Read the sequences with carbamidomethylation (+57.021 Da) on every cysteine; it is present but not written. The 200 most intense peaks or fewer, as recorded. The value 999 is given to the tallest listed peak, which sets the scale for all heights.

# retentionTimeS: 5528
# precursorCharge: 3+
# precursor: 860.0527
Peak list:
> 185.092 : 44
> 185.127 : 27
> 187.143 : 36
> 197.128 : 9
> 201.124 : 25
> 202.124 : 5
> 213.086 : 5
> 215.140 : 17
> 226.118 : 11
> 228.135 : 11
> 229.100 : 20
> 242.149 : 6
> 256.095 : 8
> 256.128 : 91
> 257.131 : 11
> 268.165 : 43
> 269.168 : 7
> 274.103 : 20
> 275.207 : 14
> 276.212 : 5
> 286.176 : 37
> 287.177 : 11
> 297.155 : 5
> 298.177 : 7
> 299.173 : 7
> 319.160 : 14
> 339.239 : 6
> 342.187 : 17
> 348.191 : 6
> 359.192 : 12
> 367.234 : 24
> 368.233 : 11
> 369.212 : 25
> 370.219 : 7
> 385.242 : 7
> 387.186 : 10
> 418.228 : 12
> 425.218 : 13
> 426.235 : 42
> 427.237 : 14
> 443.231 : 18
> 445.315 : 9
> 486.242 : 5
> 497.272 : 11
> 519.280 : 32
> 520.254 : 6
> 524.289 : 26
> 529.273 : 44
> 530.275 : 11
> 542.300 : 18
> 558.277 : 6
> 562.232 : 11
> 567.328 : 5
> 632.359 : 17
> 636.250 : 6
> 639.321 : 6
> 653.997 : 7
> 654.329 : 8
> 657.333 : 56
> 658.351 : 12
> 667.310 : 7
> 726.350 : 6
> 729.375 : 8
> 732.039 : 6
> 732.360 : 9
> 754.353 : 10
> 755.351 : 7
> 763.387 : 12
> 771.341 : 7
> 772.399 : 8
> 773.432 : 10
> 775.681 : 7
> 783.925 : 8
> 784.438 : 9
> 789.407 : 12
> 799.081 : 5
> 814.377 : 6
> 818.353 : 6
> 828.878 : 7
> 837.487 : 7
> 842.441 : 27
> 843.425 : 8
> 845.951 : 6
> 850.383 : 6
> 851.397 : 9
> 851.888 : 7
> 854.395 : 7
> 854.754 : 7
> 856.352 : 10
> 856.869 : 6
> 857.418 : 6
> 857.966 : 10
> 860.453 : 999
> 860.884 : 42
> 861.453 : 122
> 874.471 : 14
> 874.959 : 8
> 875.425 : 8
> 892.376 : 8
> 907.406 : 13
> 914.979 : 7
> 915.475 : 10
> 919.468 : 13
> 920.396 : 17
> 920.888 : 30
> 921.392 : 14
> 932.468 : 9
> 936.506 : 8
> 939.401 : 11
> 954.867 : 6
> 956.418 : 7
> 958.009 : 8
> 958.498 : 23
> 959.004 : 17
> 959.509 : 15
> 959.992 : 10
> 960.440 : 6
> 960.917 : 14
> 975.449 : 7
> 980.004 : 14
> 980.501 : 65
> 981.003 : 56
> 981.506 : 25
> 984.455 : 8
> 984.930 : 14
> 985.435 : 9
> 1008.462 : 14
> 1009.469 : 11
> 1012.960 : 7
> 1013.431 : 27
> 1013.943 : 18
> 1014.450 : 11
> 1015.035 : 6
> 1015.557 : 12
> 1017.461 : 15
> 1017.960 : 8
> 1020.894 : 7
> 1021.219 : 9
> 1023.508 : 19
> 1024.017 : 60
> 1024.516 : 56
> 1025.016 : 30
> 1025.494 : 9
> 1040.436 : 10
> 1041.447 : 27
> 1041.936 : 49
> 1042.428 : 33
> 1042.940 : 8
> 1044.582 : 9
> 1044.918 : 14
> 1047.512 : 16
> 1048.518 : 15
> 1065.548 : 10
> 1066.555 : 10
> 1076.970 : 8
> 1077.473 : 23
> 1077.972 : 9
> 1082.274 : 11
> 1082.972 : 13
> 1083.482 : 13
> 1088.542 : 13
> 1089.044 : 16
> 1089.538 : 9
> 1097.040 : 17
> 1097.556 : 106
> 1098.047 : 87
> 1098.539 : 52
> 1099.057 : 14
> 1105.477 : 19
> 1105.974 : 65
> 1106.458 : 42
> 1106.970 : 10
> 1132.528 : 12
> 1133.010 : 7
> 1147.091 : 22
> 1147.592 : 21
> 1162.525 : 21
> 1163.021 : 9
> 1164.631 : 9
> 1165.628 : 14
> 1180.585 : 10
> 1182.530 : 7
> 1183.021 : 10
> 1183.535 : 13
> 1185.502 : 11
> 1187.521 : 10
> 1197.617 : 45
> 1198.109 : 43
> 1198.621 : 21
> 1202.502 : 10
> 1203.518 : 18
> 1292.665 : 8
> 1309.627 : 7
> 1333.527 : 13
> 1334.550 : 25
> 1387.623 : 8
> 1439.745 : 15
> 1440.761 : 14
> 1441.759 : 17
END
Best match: [Acetyl]-AAALGAGGGAGAGDDDFDQFDKPGAER
Certainty: 90%
PTMs: acetylation on the N-terminus; Chemical formula: C108H160N32O42; Theoretical neutral mass: 2577.1368 Da; Share of listed intensity explained: 11%; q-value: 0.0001; Order not fixed by the main ion series: A1-A2, G7-A10, G11-A12, G13-D16, F17-D18, D21-K22, P23-E26
Ions assigned: 185.09: b2, 228.14: a3, 256.13: b3, 257.13: b3 iso1, 369.21: b4, 370.22: b4 iso1, 426.24: b5, 427.24: b5 iso1, 497.27: b6, 529.27: y5, 530.28: y5 iso1, 772.40: y7, 854.40: parent-NH3+++, 856.35: y15++, 919.47: y8, 920.40: y17++, 1041.45: y21++, 1047.51: y9, 1048.52: y9 iso1, 1076.97: y22++, 1105.48: y23++, 1202.50: b26++, 1309.63: y11
Likely interfering peptide: AITVFSPDGHLFQVEYAQEAVKK (3+, m/z 859.78): 185.13: b2, 275.21: y2, 286.18: b3, 385.24: b4, 445.32: y4, 1164.63: y10, 1439.75: y12

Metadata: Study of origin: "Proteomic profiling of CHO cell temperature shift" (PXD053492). The sample analysed here came from Cricetulus griseus. Experimental condition: strain: CHO-K1 (monoclonal antibody producing); material: cells; medium: SFM-II; treatment: temperature shift to 31 °C. For digestion, trypsin was used. Instrument and fragmentation method: Orbitrap Eclipse, HCD.